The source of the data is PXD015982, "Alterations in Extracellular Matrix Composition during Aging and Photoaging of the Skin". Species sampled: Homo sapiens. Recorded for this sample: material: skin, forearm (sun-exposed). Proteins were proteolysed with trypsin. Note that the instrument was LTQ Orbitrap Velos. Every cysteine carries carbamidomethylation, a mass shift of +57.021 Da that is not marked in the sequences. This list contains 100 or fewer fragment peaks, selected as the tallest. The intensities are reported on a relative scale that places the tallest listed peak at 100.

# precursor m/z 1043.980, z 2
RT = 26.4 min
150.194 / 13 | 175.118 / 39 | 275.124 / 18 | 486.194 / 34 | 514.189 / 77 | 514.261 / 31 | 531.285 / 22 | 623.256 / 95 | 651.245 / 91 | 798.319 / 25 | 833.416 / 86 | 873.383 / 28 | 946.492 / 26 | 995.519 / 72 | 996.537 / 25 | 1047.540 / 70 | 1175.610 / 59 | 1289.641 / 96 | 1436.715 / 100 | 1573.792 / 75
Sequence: SSSDHHFNQTIGSASPSTAR
Confidence in the match: 90%
Chemical formula: C85H131N29O33
Backbone bonds with an ion: 9 of 19
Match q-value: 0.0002
Species: Homo sapiens
Residues whose order the peaks leave open: S1-H5, G12-S15, P16-A19
Ion assignments: 175.118 [y(1)], 275.124 [internal-HH], 486.194 [a(5)], 514.189 [b(5)], 514.261 [y(5)-17], 531.285 [y(5)], 623.256 [a(6)], 651.245 [b(6)], 798.319 [b(7)], 833.416 [y(9)], 946.492 [y(10)], 1047.540 [y(11)], 1175.610 [y(12)], 1289.641 [y(13)], 1436.715 [y(14)], 1573.792 [y(15)]